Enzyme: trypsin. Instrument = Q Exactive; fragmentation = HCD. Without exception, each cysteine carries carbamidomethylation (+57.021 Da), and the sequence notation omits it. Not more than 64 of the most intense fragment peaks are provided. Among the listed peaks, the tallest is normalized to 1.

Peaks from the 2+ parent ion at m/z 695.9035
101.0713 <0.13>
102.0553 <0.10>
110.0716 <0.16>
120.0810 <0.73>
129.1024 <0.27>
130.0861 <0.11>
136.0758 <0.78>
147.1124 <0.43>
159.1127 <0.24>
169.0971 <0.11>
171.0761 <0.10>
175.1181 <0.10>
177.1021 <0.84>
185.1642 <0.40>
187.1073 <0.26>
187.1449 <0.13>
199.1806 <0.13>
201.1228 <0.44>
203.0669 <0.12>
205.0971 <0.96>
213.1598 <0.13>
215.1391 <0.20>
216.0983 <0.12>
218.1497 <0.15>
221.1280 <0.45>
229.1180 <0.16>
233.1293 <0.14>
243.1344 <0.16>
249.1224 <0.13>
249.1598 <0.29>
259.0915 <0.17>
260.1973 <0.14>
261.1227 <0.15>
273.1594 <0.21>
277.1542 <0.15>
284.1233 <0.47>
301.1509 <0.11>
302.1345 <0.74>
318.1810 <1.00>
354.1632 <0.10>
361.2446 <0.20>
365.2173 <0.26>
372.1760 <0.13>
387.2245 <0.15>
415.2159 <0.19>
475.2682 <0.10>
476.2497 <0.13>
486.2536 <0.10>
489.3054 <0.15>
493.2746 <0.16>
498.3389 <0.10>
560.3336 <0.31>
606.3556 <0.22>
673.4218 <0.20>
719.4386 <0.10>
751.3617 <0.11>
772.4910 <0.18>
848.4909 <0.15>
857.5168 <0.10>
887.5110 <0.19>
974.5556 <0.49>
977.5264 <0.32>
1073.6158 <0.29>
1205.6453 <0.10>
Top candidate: GFIVSDVLAQTLK
Confidence: very strong
Molecular formula: C64H107N15O19; Bonds covered: 11 of 12; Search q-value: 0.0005; Observed mass: 1389.792 Da; Order not shown by the fragments: G1-F2
Fragment matches: b(3) at 318.1810 | b(2) at 205.0971 | a(2) at 177.1021 | internal-VSD at 302.1345 | immonium F at 120.0810 | y(9) at 974.5556 | internal-VSD-18 at 284.1233 | y(1) at 147.1124 | y(5) at 560.3336 | y(10) at 1073.6158 | y(1)-18 at 129.1024 | y(3) at 361.2446 | y(6) at 673.4218 | y(8) at 887.5110 | internal-IVSD at 415.2159 | y(7) at 772.4910 | y(4) at 489.3054 | y(2) at 260.1973 | immonium Q at 101.0713 | y(1)-17 at 130.0861 | internal-AQT at 301.1509